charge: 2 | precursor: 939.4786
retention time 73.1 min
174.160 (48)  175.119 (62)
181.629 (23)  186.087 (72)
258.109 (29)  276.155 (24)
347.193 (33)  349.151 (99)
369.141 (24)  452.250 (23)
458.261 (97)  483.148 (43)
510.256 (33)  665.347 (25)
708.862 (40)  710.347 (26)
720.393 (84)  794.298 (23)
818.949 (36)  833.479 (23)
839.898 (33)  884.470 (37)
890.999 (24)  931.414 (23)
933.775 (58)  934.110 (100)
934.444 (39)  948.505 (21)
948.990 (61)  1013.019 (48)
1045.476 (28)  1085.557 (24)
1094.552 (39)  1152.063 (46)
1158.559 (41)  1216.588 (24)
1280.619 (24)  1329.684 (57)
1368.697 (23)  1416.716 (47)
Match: GQYISPFHDIPIYAEK (99%)
Elemental formula: C89H128N20O25; Monoisotopic mass: 1876.9359 Da; Mass error: +3.6 ppm; Share of listed intensity explained: 41%; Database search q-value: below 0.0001; Measured neutral mass: 1876.943 Da; Stretches of unproven order: G1-Q2, P6-F7, P11-I12, E15-K16
Peak assignments: [(186.087, "b2"), (276.155, "y2"), (347.193, "y3"), (349.151, "b3"), (510.256, "y4"), (665.347, "y11^2+"), (708.862, "y12^2+"), (720.393, "y6"), (833.479, "y7"), (948.505, "y8"), (1045.476, "b9"), (1085.557, "y9"), (1158.559, "b10"), (1329.684, "y11"), (1368.697, "b12"), (1416.716, "y12")]

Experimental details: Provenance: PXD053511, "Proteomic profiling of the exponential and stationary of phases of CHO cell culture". Sample from Cricetulus griseus. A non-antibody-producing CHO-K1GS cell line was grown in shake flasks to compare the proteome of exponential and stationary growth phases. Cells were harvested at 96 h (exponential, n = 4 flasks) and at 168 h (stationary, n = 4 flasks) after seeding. Recorded for this sample: strain: CHO-K1GS (non-antibody producing); material: cell pellet; medium: CD FortiCHO with 4 mM L-glutamine; treatment: cycloheximide before harvest; dose: 100 µg/ml for 5 min; time: 96 h (exponential phase). Protein cleavage by trypsin. Precursors were fragmented using HCD; instrument: Orbitrap Eclipse.